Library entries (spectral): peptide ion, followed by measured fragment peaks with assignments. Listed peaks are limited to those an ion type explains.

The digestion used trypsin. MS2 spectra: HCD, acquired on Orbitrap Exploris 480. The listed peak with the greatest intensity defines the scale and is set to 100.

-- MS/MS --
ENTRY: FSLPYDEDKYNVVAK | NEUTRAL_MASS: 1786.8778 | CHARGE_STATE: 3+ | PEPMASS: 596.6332
m/z | norm. int. % | Annotation
120.081 | 91 | immonium F
129.102 | 14 | y1-18
130.086 | 5 | y1-17
136.075 | 9 | immonium Y
147.113 | 12 | y1
207.112 | 29 | a2
217.097 | 13 | b2-18
218.149 | 18 | y2
233.128 | 14 | int PY-28
235.108 | 25 | b2
261.123 | 7 | int PY
317.219 | 6 | y3
330.180 | 9 | b3-18
376.149 | 7 | int PYD
480.904 | 14 | y12^3+
590.795 | 8 | y10^2+
672.326 | 14 | y11^2+
693.390 | 6 | y6
720.853 | 100 | y12^2+
777.394 | 22 | y13^2+
820.909 | 9 | y14^2+
821.411 | 10 | y14^2+ M+1
1180.583 | 12 | y10
1343.639 | 6 | y11
Posterior probability: 99%